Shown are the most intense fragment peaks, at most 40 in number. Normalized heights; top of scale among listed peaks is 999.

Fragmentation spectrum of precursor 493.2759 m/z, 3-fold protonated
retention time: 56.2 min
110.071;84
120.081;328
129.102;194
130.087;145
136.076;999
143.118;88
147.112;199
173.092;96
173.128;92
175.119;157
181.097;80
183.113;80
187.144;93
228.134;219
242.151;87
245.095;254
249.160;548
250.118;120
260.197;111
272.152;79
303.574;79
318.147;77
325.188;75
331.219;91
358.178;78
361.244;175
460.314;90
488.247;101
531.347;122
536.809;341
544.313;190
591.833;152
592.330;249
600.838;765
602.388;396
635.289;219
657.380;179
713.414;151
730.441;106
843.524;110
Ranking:
- INYPM(ox)LQAAVTLK - high
Chemical formula: C67H112N16O19S | Calculated mass: 1476.8010 Da | Mass error: +3.3 ppm | Matched intensity: 51% | Bonds covered: 11 of 12 | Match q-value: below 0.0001
What each peak is:
110.071;84 = ?
120.081;328 = ?
129.102;194 = y1-18
130.087;145 = y1-17
136.076;999 = immonium Y
143.118;88 = ?
147.112;199 = y1
173.092;96 = ?
173.128;92 = ?
175.119;157 = ?
181.097;80 = ?
183.113;80 = ?
187.144;93 = ?
228.134;219 = b2
242.151;87 = int(LQ)
245.095;254 = int(PM(ox))
249.160;548 = ?
250.118;120 = ?
260.197;111 = y2
272.152;79 = ?
303.574;79 = ?
318.147;77 = ?
325.188;75 = ?
331.219;91 = ?
358.178;78 = int(PM(ox)L)
361.244;175 = y3
460.314;90 = y4
488.247;101 = b4
531.347;122 = y5
536.809;341 = ?
544.313;190 = y10^2
591.833;152 = ?
592.330;249 = ?
600.838;765 = ?
602.388;396 = y6
635.289;219 = b5
657.380;179 = ?
713.414;151 = y7-17
730.441;106 = y7
843.524;110 = y8

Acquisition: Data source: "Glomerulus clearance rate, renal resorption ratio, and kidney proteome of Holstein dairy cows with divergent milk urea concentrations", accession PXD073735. In terms of species, the sample is from Bos taurus. Recorded for this sample: strain: German Holstein; material: kidney cortex and medulla; medium: total mixed ration, 15% crude protein. Proteins were digested with trypsin. The instrument used was Q Exactive HF.